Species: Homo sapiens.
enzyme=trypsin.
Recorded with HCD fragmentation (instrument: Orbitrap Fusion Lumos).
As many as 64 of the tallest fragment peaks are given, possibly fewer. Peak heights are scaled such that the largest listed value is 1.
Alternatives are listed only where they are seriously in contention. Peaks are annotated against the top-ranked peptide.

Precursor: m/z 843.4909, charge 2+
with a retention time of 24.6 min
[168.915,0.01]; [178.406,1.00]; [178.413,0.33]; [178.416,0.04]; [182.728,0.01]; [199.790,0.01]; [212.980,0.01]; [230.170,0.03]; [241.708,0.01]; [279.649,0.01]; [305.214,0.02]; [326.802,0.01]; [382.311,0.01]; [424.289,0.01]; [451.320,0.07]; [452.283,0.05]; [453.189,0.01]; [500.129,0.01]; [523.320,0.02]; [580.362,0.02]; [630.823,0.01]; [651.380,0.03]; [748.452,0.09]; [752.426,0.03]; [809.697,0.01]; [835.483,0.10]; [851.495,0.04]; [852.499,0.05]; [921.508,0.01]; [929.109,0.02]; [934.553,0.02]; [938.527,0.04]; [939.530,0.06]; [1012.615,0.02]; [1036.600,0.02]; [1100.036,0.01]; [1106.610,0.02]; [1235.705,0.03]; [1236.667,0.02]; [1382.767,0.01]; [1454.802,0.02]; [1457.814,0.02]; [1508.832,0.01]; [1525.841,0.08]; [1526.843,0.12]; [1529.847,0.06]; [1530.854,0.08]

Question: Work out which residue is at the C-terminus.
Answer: K, lysine.

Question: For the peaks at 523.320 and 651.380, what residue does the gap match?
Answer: With a residue mass of 128.059, glutamine (Q) matches the gap of 128.060.

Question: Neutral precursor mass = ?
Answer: Subtract 1.00728 from the m/z and multiply the result by 2: 1684.967 Da.

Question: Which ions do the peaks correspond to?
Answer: 835.483 is y5; 748.452 is y4; 451.320 is y1; 452.283 is b1; 851.495 is b5; 938.527 is b6; 752.426 is b4; 651.380 is b3; 305.214 is whole tag; 934.553 is y6; 523.320 is b2; 580.362 is y2; 1106.610 is b8; 921.508 is b6-NH3; 424.289 is a1

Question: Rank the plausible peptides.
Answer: [TMTpro]-FAQTVSPAEK[TMTpro], probability 99%

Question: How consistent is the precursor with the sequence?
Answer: The computed m/z is 843.4895; the error is therefore +1.6 ppm.